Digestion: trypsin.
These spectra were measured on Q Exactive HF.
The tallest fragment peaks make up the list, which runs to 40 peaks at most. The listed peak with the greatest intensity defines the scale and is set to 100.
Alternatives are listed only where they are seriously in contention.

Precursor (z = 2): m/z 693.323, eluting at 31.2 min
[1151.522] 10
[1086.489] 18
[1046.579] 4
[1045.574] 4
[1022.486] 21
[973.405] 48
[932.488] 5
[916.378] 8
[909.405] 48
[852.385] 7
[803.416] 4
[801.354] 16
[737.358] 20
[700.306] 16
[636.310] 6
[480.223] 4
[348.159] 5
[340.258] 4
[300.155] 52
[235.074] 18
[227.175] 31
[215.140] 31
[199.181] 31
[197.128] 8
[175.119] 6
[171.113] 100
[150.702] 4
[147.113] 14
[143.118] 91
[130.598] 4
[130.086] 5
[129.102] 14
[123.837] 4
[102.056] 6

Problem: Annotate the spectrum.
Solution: y1 = 175.119, y4 = 480.223, y6 = 700.306, y7 = 801.354, y8 = 916.378, y9 = 973.405, y10 = 1086.489, b2 = 171.113, b3 = 300.155, y6-CH4SO = 636.310, y7-CH4SO = 737.358, y8-CH4SO = 852.385, y9-CH4SO = 909.405, y10-CH4SO = 1022.486, a2 = 143.118, imm E = 102.056

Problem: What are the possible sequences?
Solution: AVEIGDTGYM[+15.9949]ASR
ID confidence: 99%

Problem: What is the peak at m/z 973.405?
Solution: The peak at m/z 973.405 is the ion y9, which here means the last 9 residues (GDTGYMASR), charge 1+.

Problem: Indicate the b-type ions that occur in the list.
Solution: b2 and b3.

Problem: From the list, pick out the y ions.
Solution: y1, y4, y6, y7, y8, y9 and y10.